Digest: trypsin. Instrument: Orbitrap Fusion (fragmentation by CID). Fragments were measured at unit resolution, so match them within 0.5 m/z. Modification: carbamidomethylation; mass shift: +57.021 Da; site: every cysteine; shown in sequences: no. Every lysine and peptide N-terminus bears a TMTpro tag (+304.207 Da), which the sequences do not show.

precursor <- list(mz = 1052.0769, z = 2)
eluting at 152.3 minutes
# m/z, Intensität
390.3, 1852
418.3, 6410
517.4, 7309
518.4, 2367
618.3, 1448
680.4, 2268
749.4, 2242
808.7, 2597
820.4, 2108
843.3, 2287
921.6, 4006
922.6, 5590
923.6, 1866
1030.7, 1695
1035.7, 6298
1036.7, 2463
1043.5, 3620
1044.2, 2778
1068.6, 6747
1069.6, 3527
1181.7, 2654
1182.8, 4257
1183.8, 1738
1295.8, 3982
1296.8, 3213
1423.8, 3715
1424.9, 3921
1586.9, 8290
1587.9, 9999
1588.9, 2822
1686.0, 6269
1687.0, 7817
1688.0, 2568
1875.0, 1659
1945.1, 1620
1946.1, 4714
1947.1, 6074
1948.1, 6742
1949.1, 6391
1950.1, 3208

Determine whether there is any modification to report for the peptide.
No, none to report.

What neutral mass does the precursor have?
(m/z − 1.00728) × 2 = 2102.139 Da.

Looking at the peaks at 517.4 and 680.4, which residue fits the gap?
Measured gap 163.0 versus residue mass 163.1: a match to tyrosine (Y).

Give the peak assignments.
a1+ = 390.3 | b1+ = 418.3 | b2+ = 517.4 | b2+ M+1 = 518.4 | y5+ = 618.3 | b3+ = 680.4 | y6+ = 749.4 | b4+ = 808.7 | y7+ = 820.4 | y8+ = 921.6 | b5+ = 922.6 | b5+ M+1 = 923.6 | b6+ = 1035.7 | b6+ M+1 = 1036.7 | prec-H2O++ = 1043.5 | y9+ = 1068.6 | y9+ M+1 = 1069.6 | y10+ = 1181.7 | b7+ = 1182.8 | b7+ M+1 = 1183.8 | y11+ = 1295.8 | y11+ M+1 = 1296.8 | y12+ = 1423.8 | y12+ M+1 = 1424.9 | y13+ = 1586.9 | y13+ M+1 = 1587.9 | y14+ = 1686.0 | y14+ M+1 = 1687.0

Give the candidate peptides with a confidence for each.
1. LVYQNIFTAMQAMIR (0.99)

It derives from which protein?
Guanine nucleotide-binding protein subunit alpha-11 (GNA11, P29992), residues 78 to 92; it is shared, with other genes numbering 2.